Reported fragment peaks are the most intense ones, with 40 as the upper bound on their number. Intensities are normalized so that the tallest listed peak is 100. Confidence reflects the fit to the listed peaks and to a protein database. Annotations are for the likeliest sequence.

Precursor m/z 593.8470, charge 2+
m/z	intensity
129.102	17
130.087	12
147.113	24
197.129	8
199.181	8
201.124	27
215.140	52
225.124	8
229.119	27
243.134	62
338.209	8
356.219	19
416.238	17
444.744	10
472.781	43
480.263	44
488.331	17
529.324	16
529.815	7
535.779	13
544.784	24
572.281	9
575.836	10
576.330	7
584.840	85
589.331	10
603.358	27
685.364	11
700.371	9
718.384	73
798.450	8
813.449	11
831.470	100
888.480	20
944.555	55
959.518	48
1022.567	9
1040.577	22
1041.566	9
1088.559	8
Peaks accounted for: 129.102 -> y1-H2O; 130.087 -> y1-NH3; 147.113 -> y1; 201.124 -> ID-CO internal; 215.140 -> a2; 225.124 -> b2-H2O; 229.119 -> ID internal; 243.134 -> b2; 338.209 -> b3-H2O; 356.219 -> b3; 416.238 -> y7++; 472.781 -> y8++; 488.331 -> y4; 529.324 -> y9++; 584.840 -> p-H2O++; 603.358 -> y5; 700.371 -> y6-H2O; 718.384 -> y6; 831.470 -> y7; 944.555 -> y8; 1022.567 -> b9-H2O; 1040.577 -> b9
Possible peptides: {"ELIIDDRGKK": "99%"}
Elemental formula: C51H91N15O17
Theoretical neutral mass: 1185.6717 Da
Precursor mass error: +6.5 ppm
Share of listed intensity explained: 73%
Backbone bonds with an ion: 7 of 9
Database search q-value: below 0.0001

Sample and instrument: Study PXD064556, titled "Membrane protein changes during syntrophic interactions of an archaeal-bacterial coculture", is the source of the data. Species listed for the study: Nitratidesulfovibrio vulgaris str. Hildenborough and Methanococcus maripaludis S2. Experimental condition: treatment: monoculture; material: whole cells; medium: CCMA medium, anaerobic, 37 °C; time: stationary phase. The protease here was trypsin. Instrument: Orbitrap Exploris 480; fragmentation: HCD.